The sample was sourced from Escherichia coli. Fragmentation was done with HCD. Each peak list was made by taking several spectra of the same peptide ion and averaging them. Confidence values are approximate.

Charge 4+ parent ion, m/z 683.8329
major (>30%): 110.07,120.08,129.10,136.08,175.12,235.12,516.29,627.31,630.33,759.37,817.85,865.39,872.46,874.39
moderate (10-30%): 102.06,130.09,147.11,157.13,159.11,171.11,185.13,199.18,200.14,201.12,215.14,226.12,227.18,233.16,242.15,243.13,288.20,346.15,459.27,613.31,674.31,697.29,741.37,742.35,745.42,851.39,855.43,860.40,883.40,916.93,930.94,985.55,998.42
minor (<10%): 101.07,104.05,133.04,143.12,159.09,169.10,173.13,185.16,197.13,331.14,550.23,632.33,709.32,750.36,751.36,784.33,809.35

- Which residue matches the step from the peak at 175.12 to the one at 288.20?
  Between the peaks lies a gap of 113.08, matching leucine or isoleucine (L/I), for which the residue mass is 113.08.

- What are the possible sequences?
  HPEGEFSVDKGYAC[Carbamidomethyl]GLLLENGGNLR, probability 0.99

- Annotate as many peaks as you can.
  - imm. E, 102.06
- imm. H, 110.07
- imm. F, 120.08
- imm. C(cam), 133.04
- imm. Y, 136.08
- GL-CO internal, 143.12
- GL internal, 171.11
- y1, 175.12
- LL-CO internal, 199.18
- LE-CO internal, 215.14
- LL internal, 227.18
- b2, 235.12
- LE internal, 243.13
- y2, 288.20
- C[Carbamidomethyl]GL internal, 331.14
- b3-H2O, 346.15
- y4, 459.27
- y5, 516.29
- b5, 550.23
- y6-NH3, 613.31
- y6, 630.33
- b6, 697.29
- b13++, 709.32
- y7-H2O, 741.37
- y7-NH3, 742.35
- y7, 759.37
- b7, 784.33
- b15++, 817.85
- y8-NH3, 855.43
- b8-H2O, 865.39
- y8, 872.46
- b16++, 874.39
- b8, 883.40
- b17++, 930.94
- y9, 985.55
- b9, 998.42

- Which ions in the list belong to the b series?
  b2, b5, b6, b7, b8, b9, b13, b15, b16 and b17.